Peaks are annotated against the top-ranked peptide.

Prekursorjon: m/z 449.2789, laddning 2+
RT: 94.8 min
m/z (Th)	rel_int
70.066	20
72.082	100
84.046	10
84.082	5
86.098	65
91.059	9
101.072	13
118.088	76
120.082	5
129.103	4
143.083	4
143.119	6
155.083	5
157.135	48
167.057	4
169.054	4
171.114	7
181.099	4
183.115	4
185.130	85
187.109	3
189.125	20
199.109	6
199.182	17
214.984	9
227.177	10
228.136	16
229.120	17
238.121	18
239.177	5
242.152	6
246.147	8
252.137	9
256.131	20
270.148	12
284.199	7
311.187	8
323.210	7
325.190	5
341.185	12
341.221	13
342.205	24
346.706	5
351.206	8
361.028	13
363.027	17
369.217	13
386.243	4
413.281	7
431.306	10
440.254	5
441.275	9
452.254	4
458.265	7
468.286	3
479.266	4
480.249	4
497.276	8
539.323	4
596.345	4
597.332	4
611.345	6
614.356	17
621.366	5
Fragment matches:
y1+ 118.088
y2+ 246.147
y6+ 614.356
b2+ 185.130
b3+ 284.199
b6+ 539.323
y2-H2O+ 228.136
y2-NH3+ 229.120
y3-H2O+ 341.221
y3-NH3+ 342.205
y6-H2O+ 596.345
y6-NH3+ 597.332
a2+ 157.135
PG internal 155.083
PGT-H2O internal 238.121
IQ internal 242.152
PGT internal 256.131
PGTI internal 369.217
PGTIQ internal 497.276
Imm-P 70.066
Imm-V 72.082
Imm-Q-NH3 84.046
Imm-L/I 86.098
Imm-Q 101.072
Peptide: ALVPGTIQV
How sure: high
Not ruled out: LGIGPTLNI [very low]
The evidence is split between these peptides.
Formula: C41H72N10O12
Calculated monoisotopic mass: 896.5331 Da
Error: +11.3 ppm
Share of listed intensity explained: 68%
Source protein: PH-interacting protein (PHIP, Q8WWQ0)
Position in protein: 1616-1624
Taxon: Homo sapiens

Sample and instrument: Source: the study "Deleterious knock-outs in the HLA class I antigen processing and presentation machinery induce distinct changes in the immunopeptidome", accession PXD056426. Derived from Homo sapiens. Protease digestion: not performed. Fragmentation by HCD; spectra measured on Q Exactive HF.